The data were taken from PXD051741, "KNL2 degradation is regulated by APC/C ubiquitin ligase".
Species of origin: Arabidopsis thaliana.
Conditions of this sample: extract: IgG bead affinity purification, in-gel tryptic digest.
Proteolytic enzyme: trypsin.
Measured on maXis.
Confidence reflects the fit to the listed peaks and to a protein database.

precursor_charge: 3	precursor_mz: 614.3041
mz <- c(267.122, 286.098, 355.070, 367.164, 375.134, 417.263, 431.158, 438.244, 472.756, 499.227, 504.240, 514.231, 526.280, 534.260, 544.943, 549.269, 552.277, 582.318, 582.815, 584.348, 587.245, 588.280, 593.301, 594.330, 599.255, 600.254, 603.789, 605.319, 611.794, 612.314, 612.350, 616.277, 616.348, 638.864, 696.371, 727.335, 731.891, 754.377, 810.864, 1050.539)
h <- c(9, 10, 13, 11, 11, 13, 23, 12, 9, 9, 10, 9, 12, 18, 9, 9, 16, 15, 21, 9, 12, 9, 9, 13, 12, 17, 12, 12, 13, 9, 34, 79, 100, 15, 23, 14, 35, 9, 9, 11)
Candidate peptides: {"SGSM[Oxidation]ADILNSSARPPHGK": 0.90}
Mods: oxidation on M4; Formula: C75H125N25O27S; Matched intensity: 20%; Bonds covered: 6 of 17; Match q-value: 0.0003; Precursor neutral mass: 1839.890 Da; Residues whose order the peaks leave open: S1-M4, N9-P14, P15-K18
Fragment annotation:
| m/z | ion |
|---|---|
| 438.244 | y4 |
| 582.318 | y11++ |
| 582.815 | y11++ isotope |
| 638.864 | y12++ |
| 696.371 | y13++ |
| 731.891 | y14++ |
| 810.864 | b16-NH3++ |
| 1050.539 | y10 |